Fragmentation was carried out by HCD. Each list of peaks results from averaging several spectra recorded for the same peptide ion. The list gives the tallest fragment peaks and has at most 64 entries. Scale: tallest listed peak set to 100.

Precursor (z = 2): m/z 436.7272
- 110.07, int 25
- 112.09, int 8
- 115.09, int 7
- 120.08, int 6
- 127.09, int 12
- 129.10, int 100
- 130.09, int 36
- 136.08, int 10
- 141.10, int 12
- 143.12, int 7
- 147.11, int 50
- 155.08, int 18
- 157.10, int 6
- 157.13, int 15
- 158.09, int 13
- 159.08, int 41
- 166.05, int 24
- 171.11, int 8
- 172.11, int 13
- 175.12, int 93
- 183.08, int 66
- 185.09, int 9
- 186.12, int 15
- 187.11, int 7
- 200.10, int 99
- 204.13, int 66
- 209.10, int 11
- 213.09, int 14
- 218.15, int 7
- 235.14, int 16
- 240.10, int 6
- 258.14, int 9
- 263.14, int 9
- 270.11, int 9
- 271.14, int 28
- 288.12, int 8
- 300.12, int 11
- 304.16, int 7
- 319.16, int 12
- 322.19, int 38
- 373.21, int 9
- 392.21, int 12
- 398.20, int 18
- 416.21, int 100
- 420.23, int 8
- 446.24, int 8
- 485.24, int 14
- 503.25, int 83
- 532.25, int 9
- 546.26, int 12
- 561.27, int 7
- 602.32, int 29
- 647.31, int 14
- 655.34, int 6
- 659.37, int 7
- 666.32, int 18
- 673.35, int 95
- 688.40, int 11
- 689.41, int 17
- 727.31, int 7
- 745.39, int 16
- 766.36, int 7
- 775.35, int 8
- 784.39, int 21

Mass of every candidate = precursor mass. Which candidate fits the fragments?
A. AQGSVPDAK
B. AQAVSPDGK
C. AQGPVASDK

Option B: AQAVSPDGK. The number of matched b and y ions is 4 for A, 9 for B and 3 for C.

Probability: 99%
Explained peaks: 129.10 = y1-H2O | 130.09 = y1-NH3 | 143.12 = int AV-CO | 147.11 = y1 | 157.10 = int SP-CO | 171.11 = int AV | 172.11 = a2 | 183.08 = b2-NH3 | 185.09 = int SP | 186.12 = y2-H2O | 187.11 = y2-NH3 | 200.10 = b2 | 204.13 = y2 | 213.09 = int PD | 258.14 = int AVS | 270.11 = int PDG | 271.14 = b3 | 300.12 = int SPD | 319.16 = y3 | 392.21 = y8-H2O^2+ | 398.20 = y4-H2O | 416.21 = y4 | 485.24 = y5-H2O | 503.25 = y5 | 602.32 = y6 | 655.34 = y7-H2O | 673.35 = y7 | 784.39 = y8-NH3